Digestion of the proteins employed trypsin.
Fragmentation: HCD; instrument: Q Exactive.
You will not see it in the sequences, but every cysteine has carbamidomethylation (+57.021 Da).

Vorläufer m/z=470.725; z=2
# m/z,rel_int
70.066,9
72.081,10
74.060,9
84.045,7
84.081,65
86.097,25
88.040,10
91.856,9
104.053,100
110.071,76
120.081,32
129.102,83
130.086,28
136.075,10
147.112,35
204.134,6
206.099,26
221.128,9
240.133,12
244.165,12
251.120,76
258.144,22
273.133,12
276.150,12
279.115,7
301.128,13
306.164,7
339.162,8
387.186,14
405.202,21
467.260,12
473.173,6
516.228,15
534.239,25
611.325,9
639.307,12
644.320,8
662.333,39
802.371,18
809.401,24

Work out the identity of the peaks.
84.045,imm E-H2O
84.081,imm K-NH3
104.053,imm M
120.081,imm F
129.102,y1-H2O
130.086,y1-NH3
147.112,y1
251.120,a2
258.144,y2-H2O
279.115,b2
387.186,y3-H2O
516.228,y4-H2O
534.239,y4
644.320,y5-H2O
662.333,y5
809.401,y6

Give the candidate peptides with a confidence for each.
MFKEEEK (0.99)

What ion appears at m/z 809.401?
Peak m/z 809.401 -> y6: the last 6 residues (FKEEEK), charge 1+.

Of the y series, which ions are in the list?
y1, y4, y5 and y6.

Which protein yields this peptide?
Zuotin (ZUO1, P32527), residues 288 to 294.

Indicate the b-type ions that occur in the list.
b2.